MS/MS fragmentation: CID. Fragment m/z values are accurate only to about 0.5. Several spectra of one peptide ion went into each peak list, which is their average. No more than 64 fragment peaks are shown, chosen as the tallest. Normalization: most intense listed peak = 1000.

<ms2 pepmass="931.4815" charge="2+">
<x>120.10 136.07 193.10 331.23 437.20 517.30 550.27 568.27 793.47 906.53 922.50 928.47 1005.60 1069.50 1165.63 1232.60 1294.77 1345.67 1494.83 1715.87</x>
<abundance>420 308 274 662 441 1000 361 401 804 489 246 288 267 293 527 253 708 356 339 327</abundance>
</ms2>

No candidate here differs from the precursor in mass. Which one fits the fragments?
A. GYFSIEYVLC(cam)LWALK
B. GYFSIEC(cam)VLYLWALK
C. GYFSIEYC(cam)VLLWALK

Answer: B (GYFSIEC(cam)VLYLWALK). Matched b and y ions by option: 9 for A, 13 for B and 9 for C.

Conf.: confident, 99%
Ion assignments: {"y4": 517.30, "y6": 793.47, "y10": 1294.77, "y3": 331.23, "y9": 1165.63, "y7": 906.53, "b4-H2O": 437.20, "imm F": 120.10, "b5": 568.27, "b5-H2O": 550.27, "b11": 1345.67, "y12": 1494.83, "b14": 1715.87, "imm Y": 136.07, "b9": 1069.50, "a8": 928.47, "a2": 193.10, "y8": 1005.60, "b10": 1232.60, "precursor-H2O++": 922.50}